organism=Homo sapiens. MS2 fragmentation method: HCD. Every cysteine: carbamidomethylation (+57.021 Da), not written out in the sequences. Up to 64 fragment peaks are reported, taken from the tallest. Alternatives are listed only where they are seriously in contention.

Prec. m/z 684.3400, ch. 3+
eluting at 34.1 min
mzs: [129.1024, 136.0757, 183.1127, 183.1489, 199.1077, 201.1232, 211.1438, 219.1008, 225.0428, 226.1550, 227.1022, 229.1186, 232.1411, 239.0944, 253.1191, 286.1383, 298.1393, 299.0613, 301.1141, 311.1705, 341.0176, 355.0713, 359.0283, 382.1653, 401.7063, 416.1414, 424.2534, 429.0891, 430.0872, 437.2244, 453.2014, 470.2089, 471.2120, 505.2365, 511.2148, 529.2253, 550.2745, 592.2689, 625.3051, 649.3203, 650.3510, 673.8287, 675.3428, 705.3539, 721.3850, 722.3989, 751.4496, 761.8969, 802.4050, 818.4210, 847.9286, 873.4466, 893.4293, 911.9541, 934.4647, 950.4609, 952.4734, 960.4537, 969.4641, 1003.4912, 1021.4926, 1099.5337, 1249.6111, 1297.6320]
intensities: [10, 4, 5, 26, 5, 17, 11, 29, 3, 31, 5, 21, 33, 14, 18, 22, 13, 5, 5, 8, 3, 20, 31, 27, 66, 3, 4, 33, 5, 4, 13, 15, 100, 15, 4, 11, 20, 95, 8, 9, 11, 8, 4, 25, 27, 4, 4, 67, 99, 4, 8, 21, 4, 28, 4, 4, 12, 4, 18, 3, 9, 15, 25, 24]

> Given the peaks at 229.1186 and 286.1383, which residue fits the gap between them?
The two peaks differ by 57.0197; this matches glycine (G), residue mass 57.0215.

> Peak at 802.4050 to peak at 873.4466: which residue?
The match is alanine (A): gap 71.0416, residue mass 71.0371.

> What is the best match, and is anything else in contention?
LDGAGDPKPTPEAPISSADGR 99%

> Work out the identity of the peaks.
232.1411	y2
505.2365	y5
253.1191	y5(2+)
592.2689	y6
705.3539	y7
802.4050	y8
401.7063	y8(2+)
873.4466	y9
437.2244	y9(2+)
1099.5337	y11
550.2745	y11(2+)
1297.6320	y13
649.3203	y13(2+)
761.8969	y15(2+)
847.9286	y17(2+)
911.9541	y19(2+)
969.4641	y20(2+)
229.1186	b2
286.1383	b3
529.2253	b6
952.4734	b10
1249.6111	b13
625.3051	b13(2+)
673.8287	b14(2+)
960.4537	y20-18(2+)
511.2148	b6-18
934.4647	b10-18
201.1232	a2
183.1489	internal PI-28
199.1077	internal PT
211.1438	internal PI
226.1550	internal PK
227.1022	internal PE
298.1393	internal PEA
301.1141	internal DGAG
424.2534	internal PKPT
650.3510	internal PKPTPE